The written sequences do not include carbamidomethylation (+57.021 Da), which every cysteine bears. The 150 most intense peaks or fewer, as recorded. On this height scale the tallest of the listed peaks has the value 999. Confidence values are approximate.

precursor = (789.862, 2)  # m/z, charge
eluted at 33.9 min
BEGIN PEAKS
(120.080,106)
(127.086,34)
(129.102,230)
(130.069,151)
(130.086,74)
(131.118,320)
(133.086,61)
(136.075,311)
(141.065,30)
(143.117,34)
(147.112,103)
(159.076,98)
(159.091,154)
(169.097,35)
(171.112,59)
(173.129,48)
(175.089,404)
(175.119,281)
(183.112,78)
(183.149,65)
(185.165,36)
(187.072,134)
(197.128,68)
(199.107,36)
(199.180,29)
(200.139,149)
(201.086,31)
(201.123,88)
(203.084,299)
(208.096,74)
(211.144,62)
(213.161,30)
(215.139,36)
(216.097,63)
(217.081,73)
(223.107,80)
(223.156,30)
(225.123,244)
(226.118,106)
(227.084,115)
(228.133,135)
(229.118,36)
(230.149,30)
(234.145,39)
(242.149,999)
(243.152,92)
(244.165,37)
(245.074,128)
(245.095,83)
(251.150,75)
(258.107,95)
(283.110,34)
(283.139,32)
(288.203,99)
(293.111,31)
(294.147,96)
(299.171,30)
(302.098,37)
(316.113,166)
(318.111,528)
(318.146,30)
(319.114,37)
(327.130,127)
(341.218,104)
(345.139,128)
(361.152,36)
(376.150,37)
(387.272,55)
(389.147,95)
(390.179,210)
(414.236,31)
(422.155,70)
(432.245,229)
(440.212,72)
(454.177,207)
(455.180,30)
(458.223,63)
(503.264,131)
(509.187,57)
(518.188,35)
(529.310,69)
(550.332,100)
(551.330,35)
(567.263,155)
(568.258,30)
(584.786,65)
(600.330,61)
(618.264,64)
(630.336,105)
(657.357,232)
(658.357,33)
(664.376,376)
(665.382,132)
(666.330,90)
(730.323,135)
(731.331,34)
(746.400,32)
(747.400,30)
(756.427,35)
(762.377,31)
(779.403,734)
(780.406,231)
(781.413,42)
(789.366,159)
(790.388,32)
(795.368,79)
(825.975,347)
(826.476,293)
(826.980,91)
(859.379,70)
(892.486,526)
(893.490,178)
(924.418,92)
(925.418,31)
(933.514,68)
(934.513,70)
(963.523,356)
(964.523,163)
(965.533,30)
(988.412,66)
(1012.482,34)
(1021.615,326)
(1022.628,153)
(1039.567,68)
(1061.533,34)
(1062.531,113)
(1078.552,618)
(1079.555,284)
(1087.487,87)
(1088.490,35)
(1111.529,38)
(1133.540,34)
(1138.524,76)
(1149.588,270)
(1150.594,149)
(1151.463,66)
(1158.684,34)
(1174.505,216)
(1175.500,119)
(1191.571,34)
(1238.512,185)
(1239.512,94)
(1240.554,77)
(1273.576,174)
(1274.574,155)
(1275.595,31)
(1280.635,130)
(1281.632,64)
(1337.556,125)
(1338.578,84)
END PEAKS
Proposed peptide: LQVSYEEYLCM[Oxidation]K (prob. 0.99)
Mods: oxidation on M11
Elemental formula: C69H107N15O23S2
Monoisotopic mass: 1577.7106 Da
Explained intensity: 25%
Backbone bonds with an ion: 9 of 11
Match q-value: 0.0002
Protein: Glucocorticoid receptor (NR3C1, P04150)
Residues: 656-667
Neutral mass: 1577.709 Da
Marked peaks: 129.102 is y1-H2O, 130.086 is y1-NH3, 136.075 is imm. Y, 147.112 is y1, 225.123 is b2-NH3, 230.149 is y2-CH4SO, 242.149 is b2, 243.152 is b2 isotope, 294.147 is y2, 341.218 is b3, 390.179 is y3-CH4SO, 454.177 is y3, 455.180 is y3 isotope, 503.264 is y4-CH4SO, 567.263 is y4, 666.330 is y5-CH4SO, 730.323 is y5, 731.331 is y5 isotope, 795.368 is y6-CH4SO, 988.412 is y7, 1151.463 is y8, 1174.505 is y9-CH4SO, 1175.500 is y9-CH4SO isotope, 1238.512 is y9, 1239.512 is y9 isotope, 1273.576 is y10-CH4SO, 1274.574 is y10-CH4SO isotope, 1337.556 is y10

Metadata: The analysed material came from Homo sapiens. Conditions of this sample: strain: Flp-In 293 T-REx; material: cells; genotype: BirA*-GR3KR SUMOylation-deficient glucocorticoid receptor (K277,293,703R), tetracycline-inducible; treatment: dexamethasone; time: 6 h; extract: Strep-Tactin biotin pull-down. Proteolytic enzyme: trypsin. Instrument and fragmentation method: LTQ Orbitrap Elite, HCD.